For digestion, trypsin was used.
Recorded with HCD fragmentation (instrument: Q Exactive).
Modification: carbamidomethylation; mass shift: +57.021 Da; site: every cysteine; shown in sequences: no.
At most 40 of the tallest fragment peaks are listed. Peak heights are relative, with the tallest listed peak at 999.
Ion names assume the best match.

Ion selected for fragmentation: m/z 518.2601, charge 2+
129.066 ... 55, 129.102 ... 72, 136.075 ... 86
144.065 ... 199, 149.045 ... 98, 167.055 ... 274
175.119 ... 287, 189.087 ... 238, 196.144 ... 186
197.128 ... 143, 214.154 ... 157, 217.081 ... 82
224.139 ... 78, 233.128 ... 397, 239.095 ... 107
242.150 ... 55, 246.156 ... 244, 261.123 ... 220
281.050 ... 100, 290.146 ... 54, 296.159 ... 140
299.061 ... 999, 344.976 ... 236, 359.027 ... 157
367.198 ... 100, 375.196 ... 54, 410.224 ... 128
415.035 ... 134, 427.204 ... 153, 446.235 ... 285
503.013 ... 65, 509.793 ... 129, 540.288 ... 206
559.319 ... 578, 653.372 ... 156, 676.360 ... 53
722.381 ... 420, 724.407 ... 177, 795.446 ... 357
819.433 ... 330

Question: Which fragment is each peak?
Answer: 175.119 = y(1)+ | 246.156 = y(2)+ | 375.196 = y(3)+ | 446.235 = y(4)+ | 559.319 = y(5)+ | 722.381 = y(6)+ | 819.433 = y(7)+ | 410.224 = y(7)++ | 217.081 = b(2)+ | 189.087 = a(2)+ | 136.075 = imm. Y

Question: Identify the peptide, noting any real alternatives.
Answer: DTPYLAEAR
Confidence: very strong
Also possible: none found

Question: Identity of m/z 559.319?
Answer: For m/z 559.319, the assignment is y(5)+: the last 5 residues (LAEAR), charge 1+.

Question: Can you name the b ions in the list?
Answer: b2.